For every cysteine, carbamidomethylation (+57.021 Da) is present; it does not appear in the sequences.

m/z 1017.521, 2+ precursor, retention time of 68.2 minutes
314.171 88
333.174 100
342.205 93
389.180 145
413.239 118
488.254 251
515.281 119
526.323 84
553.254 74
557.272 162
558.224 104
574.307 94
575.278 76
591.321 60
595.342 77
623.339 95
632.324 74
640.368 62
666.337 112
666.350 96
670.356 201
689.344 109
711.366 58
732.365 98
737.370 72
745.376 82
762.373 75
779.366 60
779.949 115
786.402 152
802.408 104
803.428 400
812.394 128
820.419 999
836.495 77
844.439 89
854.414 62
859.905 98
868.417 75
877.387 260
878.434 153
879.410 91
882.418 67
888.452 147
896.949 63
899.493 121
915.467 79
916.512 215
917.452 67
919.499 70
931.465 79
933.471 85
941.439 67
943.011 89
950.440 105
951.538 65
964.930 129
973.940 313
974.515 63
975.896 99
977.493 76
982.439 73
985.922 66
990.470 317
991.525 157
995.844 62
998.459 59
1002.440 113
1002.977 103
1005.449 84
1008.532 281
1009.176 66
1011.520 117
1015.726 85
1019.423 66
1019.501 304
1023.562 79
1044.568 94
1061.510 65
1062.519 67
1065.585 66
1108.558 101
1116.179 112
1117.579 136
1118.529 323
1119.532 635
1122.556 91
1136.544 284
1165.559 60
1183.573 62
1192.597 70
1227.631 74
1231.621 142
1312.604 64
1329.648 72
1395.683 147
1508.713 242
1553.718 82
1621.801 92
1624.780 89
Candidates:
1. ALEVLNYLGALDDDGNLTK (firm)
Modified residues: none | Calculated mass: 2033.0317 Da | Precursor neutral mass: 2033.027 Da
Fragment ions: b3 (314.171) | b4 (413.239) | y5-NH3 (515.281) | b5 (526.323) | b6-NH3 (623.339) | b6 (640.368) | b7-NH3 (786.402) | y15-H2O^2+ (802.408) | b7 (803.428) | y8 (877.387) | b8-NH3 (899.493) | b8 (916.512) | y9 (990.470) | b10 (1044.568) | y10 (1061.510) | y10 isotope (1062.519) | y11 (1118.529) | y12 (1231.621) | y14 (1508.713) | y15 (1621.801)

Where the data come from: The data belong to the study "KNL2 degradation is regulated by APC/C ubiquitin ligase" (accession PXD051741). Sampled organism(s): Arabidopsis thaliana. Experimental condition: extract: IgG bead affinity purification, in-gel tryptic digest. The proteins had been digested by trypsin. Run on maXis.